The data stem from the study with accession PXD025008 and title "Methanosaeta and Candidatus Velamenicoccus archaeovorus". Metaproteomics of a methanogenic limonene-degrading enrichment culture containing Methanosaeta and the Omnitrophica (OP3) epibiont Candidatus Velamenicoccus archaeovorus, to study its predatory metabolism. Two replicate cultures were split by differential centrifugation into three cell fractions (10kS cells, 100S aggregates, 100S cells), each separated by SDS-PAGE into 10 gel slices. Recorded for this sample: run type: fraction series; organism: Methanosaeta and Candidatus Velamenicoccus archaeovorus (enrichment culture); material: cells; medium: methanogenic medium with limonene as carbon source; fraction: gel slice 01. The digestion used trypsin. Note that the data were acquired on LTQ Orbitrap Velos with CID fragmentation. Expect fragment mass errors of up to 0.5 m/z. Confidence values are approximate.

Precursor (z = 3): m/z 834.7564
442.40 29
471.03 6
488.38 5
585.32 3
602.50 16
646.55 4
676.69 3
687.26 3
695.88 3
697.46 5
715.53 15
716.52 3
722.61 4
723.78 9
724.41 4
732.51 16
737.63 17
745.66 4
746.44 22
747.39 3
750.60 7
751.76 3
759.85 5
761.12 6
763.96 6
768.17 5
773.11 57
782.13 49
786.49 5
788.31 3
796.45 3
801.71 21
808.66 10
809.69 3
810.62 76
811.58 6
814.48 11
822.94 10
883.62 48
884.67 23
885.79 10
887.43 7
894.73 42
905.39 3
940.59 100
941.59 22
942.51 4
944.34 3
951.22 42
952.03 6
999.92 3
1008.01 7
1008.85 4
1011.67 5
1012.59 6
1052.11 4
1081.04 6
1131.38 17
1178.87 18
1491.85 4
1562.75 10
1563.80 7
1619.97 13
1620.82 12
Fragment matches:
488.38  y4
602.50  y5 +N
786.49  y7 +AI
883.62  y8 +P
442.40  y8 2+
940.59  y9 +G
471.03  y9 2+
1011.67  y10 +A
808.66  y15 2+
944.34  y18 2+ +VGD
1052.11  y20 2+ +DT
1131.38  y22 2+ +TG
887.43  b10
1491.85  b15
746.44  b15 2+
1562.75  b16 +A
782.13  b16 2+
1619.97  b17 +G
810.62  b17 2+
951.22  b20 2+ +PAI
1008.01  b21 2+ +N
1178.87  b24 2+ +PMI
585.32  y5-NH3
737.63  b15-H2O 2+
773.11  b16-H2O 2+
801.71  b17-H2O 2+
715.53  y6 or b8
894.73  y17 2+ or b19 2+
884.67  y8 isotope
941.59  y9 isotope
1563.80  b16 isotope
1620.82  b17 isotope
Best match: AAVTGDTVGDPYKDTAGPAINPMIK
Estimated confidence: 99%
Chemical formula: C109H176N28O37S
Precursor mass error: +0.1 ppm
Matched intensity: 81%
Backbone bonds with an ion: 11 of 24
Neutral mass: 2501.247 Da